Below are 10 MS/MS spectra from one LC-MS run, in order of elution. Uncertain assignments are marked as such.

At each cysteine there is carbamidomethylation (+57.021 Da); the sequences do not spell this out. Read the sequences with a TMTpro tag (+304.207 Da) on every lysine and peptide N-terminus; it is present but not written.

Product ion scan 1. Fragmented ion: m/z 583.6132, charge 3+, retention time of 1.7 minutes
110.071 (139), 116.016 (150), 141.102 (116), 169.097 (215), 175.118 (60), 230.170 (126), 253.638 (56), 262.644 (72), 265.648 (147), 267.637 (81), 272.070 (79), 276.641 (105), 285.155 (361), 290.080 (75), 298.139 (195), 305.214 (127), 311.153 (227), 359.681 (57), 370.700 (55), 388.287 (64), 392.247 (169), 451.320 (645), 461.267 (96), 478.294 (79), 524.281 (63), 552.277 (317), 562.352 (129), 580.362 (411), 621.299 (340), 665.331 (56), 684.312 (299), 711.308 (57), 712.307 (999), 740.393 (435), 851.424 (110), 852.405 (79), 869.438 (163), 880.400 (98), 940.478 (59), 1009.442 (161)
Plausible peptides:
#1 SCCPAECEK | 0.99
PTMs: only the fixed ones
Matched intensity: 69%
Protein match: Metallothionein-3 (MT3, P25713)
Species: Homo sapiens
Peak identities: 141.102 is internal PA-CO | 169.097 is internal PA | 272.070 is internal EC-H2O | 290.080 is internal EC | 298.139 is internal PAE | 305.214 is whole tag | 370.700 is y3++ | 392.247 is b1 | 451.320 is y1 | 524.281 is a2 | 552.277 is b2 | 562.352 is y2-H2O | 580.362 is y2 | 684.312 is a3 | 712.307 is b3 | 740.393 is y3 | 851.424 is y4-H2O | 852.405 is y4-NH3 | 869.438 is y4 | 880.400 is b5 | 940.478 is y5 | 1009.442 is b6

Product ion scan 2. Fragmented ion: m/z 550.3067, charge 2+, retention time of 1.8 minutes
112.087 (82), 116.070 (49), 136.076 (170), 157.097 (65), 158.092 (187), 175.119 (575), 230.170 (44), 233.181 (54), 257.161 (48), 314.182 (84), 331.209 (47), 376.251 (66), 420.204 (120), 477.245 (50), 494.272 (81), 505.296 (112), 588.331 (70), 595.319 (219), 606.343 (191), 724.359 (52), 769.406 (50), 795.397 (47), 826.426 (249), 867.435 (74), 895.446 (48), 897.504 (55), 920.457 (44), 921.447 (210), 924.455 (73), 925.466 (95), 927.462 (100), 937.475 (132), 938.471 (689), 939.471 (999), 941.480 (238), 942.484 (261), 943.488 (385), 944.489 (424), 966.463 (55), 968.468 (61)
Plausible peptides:
#1 AETYGVR | 0.99
PTMs: only the fixed ones
Matched intensity: 35%
Protein match: Transgelin-3 (TAGLN3, Q9UI15)
Species: Homo sapiens
Peak identities: 112.087 is immonium R-NH3 | 136.076 is immonium Y | 158.092 is y1-NH3 | 175.119 is y1 | 257.161 is y2-NH3 | 314.182 is y3-NH3 | 331.209 is y3 | 376.251 is b1 | 477.245 is y4-NH3 | 494.272 is y4 | 505.296 is b2 | 588.331 is b3-H2O | 595.319 is y5 | 606.343 is b3 | 724.359 is y6 | 769.406 is b4 | 826.426 is b5

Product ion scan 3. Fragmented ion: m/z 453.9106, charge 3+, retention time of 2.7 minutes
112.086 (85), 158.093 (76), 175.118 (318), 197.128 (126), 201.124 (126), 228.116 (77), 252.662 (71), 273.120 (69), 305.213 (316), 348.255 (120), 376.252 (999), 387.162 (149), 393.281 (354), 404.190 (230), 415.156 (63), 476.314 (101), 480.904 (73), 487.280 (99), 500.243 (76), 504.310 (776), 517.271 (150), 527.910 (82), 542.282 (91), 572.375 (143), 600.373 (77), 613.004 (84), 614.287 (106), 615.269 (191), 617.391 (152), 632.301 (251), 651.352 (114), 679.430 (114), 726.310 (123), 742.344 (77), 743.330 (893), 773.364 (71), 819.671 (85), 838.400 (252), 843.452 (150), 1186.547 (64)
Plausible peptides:
#1 AQLQ[Ammonia-loss]DLNDR | 0.75
Peak identities: 112.086 is immonium R-NH3 | 158.093 is y1-NH3 | 175.118 is y1 | 273.120 is y2-NH3 | 305.213 is whole tag | 348.255 is a1 | 376.252 is b1 | 387.162 is y3-NH3 | 404.190 is y3 | 476.314 is a2 | 487.280 is b2-NH3 | 500.243 is y4-NH3 | 504.310 is b2 | 517.271 is y4 | 600.373 is b3-NH3 | 614.287 is y5-H2O | 615.269 is y5-NH3 | 617.391 is b3 | 632.301 is y5 | 726.310 is y6-NH3 | 743.330 is y6 | 838.400 is y7-H2O | 843.452 is b5

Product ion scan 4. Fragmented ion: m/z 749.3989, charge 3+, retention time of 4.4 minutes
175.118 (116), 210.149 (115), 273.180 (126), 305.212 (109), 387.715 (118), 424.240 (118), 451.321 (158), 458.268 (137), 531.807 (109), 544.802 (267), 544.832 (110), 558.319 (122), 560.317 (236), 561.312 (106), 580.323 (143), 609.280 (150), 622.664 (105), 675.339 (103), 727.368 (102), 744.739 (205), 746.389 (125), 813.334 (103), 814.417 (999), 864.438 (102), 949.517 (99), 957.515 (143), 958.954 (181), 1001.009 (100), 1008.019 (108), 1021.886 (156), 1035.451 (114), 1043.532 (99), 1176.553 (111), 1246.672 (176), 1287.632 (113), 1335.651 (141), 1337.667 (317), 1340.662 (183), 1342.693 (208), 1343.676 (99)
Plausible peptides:
#1 RQEQIQ[Deamidated]AMPLADSQAVR | 0.35
#2 RQ[Deamidated]EQIQAMPLADSQAVR | 0.25
#3 RQEQ[Deamidated]IQAMPLADSQAVR | 0.20
Peak identities (top candidate): 175.118 is y1 | 305.212 is whole tag | 544.802 is b6++ | 560.317 is y5 | 580.323 is b7++ | 675.339 is y6 | 746.389 is y7 | 1287.632 is y12

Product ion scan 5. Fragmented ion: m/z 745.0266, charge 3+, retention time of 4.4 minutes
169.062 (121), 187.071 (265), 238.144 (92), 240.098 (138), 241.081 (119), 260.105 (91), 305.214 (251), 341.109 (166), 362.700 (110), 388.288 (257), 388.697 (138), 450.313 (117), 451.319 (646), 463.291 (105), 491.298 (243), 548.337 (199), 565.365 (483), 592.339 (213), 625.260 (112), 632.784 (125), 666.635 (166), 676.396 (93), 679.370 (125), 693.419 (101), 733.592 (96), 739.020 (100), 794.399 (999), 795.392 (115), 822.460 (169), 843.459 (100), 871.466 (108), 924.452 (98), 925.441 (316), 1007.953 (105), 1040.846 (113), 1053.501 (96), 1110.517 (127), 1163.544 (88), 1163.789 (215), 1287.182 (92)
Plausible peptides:
#1 WTSDMQGDGEEQNK | 0.99
PTMs: only the fixed ones
Matched intensity: 65%
Protein match: 14-3-3 protein epsilon (YWHAE, P62258)
Species: Homo sapiens
Peak identities: 169.062 is internal GE-H2O | 187.071 is internal GE | 260.105 is internal MQ | 305.214 is whole tag | 451.319 is y1 | 463.291 is a1 | 491.298 is b1 | 548.337 is y2-NH3 | 565.365 is y2 | 592.339 is b2 | 676.396 is y3-NH3 | 679.370 is b3 | 693.419 is y3 | 739.020 is precursor-H2O+++ | 794.399 is b4 | 822.460 is y4 | 925.441 is b5 | 1053.501 is b6 | 1110.517 is b7 | 1163.544 is y8-NH3

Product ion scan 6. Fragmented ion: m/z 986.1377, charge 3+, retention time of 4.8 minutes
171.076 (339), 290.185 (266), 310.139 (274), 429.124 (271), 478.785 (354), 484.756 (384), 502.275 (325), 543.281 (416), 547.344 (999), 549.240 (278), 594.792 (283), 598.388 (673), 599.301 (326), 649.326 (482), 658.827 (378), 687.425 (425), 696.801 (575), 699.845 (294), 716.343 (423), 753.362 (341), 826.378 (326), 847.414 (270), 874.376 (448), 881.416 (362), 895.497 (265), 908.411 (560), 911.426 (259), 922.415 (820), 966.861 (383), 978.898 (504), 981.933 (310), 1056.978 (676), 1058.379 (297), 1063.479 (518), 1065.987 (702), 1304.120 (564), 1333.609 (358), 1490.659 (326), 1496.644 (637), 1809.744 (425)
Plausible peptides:
#1 SQLESHSDQN[Deamidated]M[Oxidation]HQAEEWFK | 0.50
Peak identities: 484.756 is b6-H2O++ | 594.792 is b8++ | 598.388 is y2 | 658.827 is b9++ | 716.343 is b10++ | 895.497 is y4-H2O | 922.415 is b13++

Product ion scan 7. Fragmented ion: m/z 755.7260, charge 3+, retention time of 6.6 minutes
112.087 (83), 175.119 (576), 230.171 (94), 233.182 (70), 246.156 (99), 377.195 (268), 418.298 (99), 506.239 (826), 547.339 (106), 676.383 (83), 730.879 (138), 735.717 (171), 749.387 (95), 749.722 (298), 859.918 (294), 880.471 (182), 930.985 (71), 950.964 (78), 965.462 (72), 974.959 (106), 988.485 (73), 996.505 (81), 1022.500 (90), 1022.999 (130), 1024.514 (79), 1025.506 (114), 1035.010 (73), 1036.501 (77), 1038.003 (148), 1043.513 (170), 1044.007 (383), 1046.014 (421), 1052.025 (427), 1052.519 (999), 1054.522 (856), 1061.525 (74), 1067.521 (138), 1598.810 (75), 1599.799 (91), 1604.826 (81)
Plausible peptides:
#1 LEEEGQSLKDEMAR and a sodium ion in place of a proton (+21.982 Da), position not fixed by the fragments | 0.90
Protein match: Glial fibrillary acidic protein (GFAP, P14136)
Species: Homo sapiens
Peak identities: 112.087 is immonium R-NH3 | 175.119 is y1 | 246.156 is y2 | 377.195 is y3 | 418.298 is b1 | 506.239 is y4 | 547.339 is b2 | 676.383 is b3 | 749.722 is precursor-H2O+++ | 859.918 is y12++ | 880.471 is b10++

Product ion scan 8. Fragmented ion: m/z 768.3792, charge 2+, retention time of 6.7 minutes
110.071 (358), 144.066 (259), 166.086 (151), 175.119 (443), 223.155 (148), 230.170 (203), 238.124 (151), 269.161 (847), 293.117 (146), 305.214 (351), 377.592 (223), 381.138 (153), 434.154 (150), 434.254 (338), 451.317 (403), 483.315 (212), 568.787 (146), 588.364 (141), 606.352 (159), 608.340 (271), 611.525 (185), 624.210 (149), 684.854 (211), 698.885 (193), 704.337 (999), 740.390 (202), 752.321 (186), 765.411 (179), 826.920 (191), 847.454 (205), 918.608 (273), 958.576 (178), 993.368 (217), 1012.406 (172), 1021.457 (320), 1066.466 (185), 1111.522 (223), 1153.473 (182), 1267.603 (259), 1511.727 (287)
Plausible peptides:
#1 SIMEECGGVHI | 0.40
Peak identities: 110.071 is immonium H | 269.161 is y2 | 305.214 is whole tag | 765.411 is b4 | 1111.522 is b7 | 1267.603 is b9

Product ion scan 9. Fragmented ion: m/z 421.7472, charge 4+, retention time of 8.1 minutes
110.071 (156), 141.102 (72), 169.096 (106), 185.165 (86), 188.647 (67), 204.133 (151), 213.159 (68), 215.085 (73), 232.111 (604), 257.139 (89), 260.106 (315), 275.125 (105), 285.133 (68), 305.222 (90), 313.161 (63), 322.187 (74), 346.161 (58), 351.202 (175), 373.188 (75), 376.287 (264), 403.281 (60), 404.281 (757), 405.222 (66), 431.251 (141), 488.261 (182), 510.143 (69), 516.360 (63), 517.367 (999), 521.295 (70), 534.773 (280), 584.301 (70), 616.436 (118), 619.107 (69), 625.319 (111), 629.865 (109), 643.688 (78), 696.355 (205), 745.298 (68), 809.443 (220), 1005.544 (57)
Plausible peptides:
#1 VILENIASHEPR at M+2 | 0.50
Peak identities: 110.071 is immonium H | 313.161 is y5++ | 376.287 is a1 | 404.281 is b1 | 405.222 is y7++ | 517.367 is b2 | 625.319 is y5 | 696.355 is y6 | 809.443 is y7

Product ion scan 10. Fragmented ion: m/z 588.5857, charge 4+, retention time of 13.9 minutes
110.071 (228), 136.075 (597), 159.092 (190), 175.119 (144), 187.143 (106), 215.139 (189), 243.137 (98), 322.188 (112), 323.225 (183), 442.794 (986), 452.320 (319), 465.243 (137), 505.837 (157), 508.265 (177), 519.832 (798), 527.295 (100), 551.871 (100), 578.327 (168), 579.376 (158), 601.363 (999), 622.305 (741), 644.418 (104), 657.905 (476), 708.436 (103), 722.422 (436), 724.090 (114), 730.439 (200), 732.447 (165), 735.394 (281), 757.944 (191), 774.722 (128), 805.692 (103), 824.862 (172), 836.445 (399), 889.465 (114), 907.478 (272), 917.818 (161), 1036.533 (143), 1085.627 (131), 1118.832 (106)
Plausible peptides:
#1 FKPGYLEATLNWFR at M+1 | 0.99
PTMs: only the fixed ones
Matched intensity: 70%
Protein match: Inorganic pyrophosphatase 2, mitochondrial (PPA2, Q9H2U2)
Species: Homo sapiens
Peak identities: 136.075 is immonium Y | 159.092 is immonium W | 175.119 is y1 | 187.143 is internal TL-CO | 215.139 is internal TL | 322.188 is y2 | 442.794 is b2++ | 508.265 is y3 | 519.832 is b4++ | 601.363 is b5++ | 622.305 is y4 | 657.905 is b6++ | 722.422 is b7++ | 735.394 is y5 | 757.944 is b8++ | 836.445 is y6 | 889.465 is y7-H2O | 907.478 is y7 | 1036.533 is y8

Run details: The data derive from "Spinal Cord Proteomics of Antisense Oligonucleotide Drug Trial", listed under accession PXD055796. Material from Homo sapiens was analysed. Sample details: run type: fraction series; material: spinal cord tissue; extract: high-pH reversed-phase peptide fraction; fraction: 55. The digestion used trypsin. Mass spectrometer Orbitrap Astral, fragmentation HCD.